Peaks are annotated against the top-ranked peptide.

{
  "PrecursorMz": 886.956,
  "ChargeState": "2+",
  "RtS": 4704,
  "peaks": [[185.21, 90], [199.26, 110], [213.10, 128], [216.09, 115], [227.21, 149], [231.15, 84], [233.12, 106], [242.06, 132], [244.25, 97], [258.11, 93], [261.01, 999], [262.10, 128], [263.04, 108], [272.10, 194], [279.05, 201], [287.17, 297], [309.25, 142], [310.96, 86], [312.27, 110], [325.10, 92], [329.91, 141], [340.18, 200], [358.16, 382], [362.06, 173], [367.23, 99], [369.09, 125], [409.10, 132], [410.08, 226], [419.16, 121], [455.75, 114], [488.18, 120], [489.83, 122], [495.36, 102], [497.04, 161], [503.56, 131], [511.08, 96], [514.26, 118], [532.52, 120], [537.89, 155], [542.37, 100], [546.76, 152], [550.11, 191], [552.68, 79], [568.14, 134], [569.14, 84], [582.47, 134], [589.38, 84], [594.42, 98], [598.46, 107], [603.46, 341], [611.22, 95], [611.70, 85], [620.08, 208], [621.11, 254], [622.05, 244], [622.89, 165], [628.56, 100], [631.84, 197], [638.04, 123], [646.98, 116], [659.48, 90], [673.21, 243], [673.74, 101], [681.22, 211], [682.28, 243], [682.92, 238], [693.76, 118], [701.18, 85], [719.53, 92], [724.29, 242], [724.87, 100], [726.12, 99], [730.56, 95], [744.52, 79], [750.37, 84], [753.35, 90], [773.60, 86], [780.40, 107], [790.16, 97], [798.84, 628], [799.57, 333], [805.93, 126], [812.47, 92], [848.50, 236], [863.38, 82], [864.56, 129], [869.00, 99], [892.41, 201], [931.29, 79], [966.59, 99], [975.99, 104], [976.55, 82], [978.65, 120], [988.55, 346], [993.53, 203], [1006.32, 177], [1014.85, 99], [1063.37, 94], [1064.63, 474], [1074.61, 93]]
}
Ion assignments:
279.05  y2 +EM
410.08  y3 +M
511.08  y4 +T
568.14  y5 +G
681.22  y6 +L
780.40  y7 +V
287.17  b4
358.16  b5 +A
724.29  b8 +PLR
892.41  b10 +PA
993.53  b11 +T
261.01  y2-H2O
863.38  y8-H2O
340.18  b5-H2O
550.11  y5-H2O or b7-H2O
603.46  y11++ or b13++
Likeliest peptide: AASGAPLRPATVLGTMEM
P(correct): 99%
Modified residues: none
Formula: C75H129N21O24S2
Calculated monoisotopic mass: 1771.8961 Da
Intensity explained: 26%
From protein: Aflatoxin B1 aldehyde reductase member 2 (Akr7a2, Q8CG76)
Organism: Mus musculus
Cleavage: one end was not made by the enzyme
Order taken from the database: A1-G4, P6-R8, P9-A10, E17-M18

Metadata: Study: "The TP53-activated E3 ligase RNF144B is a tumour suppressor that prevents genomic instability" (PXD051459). Source species: Mus musculus. Recorded for this sample: material: oncogene-expressing (E1A, HRas G12V) mouse embryonic fibroblasts; genotype: Rnf144b knockdown (shRNA); medium: DMEM with 10% FBS. Proteolysis: trypsin. Instrument: Orbitrap Eclipse, HCD. MS2 resolution: low (0.5 m/z tolerance).